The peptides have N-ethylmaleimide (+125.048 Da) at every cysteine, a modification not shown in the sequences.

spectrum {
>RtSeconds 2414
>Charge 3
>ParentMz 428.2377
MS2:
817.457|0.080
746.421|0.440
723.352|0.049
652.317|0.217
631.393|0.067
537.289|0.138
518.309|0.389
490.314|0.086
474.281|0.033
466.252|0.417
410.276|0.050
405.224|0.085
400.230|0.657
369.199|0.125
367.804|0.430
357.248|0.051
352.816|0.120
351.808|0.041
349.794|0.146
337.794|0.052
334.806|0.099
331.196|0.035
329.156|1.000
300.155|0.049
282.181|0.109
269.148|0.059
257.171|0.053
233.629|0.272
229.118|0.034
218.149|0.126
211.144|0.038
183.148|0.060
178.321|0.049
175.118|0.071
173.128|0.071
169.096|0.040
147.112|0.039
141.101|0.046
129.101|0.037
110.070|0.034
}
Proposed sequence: RFTLIDAPGHR
Probability correct: 99%
Mods: none | Chemical formula: C57H91N19O15 | Mass error: -2.3 ppm | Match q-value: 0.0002 | Precursor neutral mass: 1281.691 Da | Stretches of unproven order: R1-T3, G9-H10
Interpreted peaks:
110.070: Imm-H
141.101: internal AP-CO
169.096: internal AP
175.118: y1
229.118: internal ID
233.629: y4^2+
269.148: y5^2+
300.155: internal IDA
369.199: y3
400.230: b7-H2O^2+
405.224: b3
466.252: y4
490.314: a4
518.309: b4
537.289: y5
631.393: b5
652.317: y6
746.421: b6
817.457: b7

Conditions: Species listed for the study: Yarrowia lipolytica and Rhodotorula toruloides. Experimental condition: strain: IFO0880; material: cells; method: label-free data-dependent acquisition, Orbitrap Fusion Lumos. The peptides result from digestion with trypsin. Precursors were fragmented using HCD.